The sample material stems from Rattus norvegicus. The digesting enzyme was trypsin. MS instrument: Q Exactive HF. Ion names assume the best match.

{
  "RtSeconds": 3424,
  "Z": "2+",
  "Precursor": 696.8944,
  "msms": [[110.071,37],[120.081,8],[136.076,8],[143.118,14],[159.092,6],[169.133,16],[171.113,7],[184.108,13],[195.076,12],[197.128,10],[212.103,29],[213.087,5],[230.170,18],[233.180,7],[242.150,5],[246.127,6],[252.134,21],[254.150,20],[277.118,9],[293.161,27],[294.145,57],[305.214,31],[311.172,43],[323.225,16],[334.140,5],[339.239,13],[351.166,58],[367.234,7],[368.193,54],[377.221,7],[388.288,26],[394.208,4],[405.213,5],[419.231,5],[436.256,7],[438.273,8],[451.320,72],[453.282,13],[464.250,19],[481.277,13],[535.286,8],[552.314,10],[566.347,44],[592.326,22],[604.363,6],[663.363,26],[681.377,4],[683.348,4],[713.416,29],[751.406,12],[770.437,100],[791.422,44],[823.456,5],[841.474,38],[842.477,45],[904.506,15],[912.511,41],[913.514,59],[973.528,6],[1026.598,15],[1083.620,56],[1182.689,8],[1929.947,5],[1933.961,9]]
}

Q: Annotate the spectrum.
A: y1 +K[+304.2071] (451.320) | y2 +D (566.347) | y3 +F (713.416) | y4 +G (770.437) | y5 +A (841.474) | y6 +A (912.511) | b2 +NP (212.103) | b3 +V (311.172) | b4 +G (368.193) | b5 +I (481.277) | b6 +A (552.314) | y5-H2O (823.456) | b2-NH3 (195.076) | b3-H2O (293.161) | b3-NH3 (294.145) | b4-NH3 (351.166) | b5-NH3 (464.250) | b6-NH3 (535.286) | a2 (184.108) | a5 (453.282) | int. GI-CO (143.118) | int. PV-CO (169.133) | int. GI (171.113) | int. PV (197.128) | int. GIA (242.150) | int. PVG (254.150) | int. PVGI (367.234) | int. PVGIA (438.273) | immonium F (120.081) | cleaved tag (305.214)

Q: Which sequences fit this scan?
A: NPVGIAAGFDK[+304.2071]
Match probability: 99%
Close rivals: -

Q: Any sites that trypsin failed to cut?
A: None present.

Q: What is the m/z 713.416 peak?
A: The m/z 713.416 peak is y3, meaning the last 3 residues (FDK), charge 1+.

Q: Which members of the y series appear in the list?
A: y1, y2, y3, y4, y5 and y6.

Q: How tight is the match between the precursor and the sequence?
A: The m/z calculates to 696.8940, so the error is +0.6 ppm.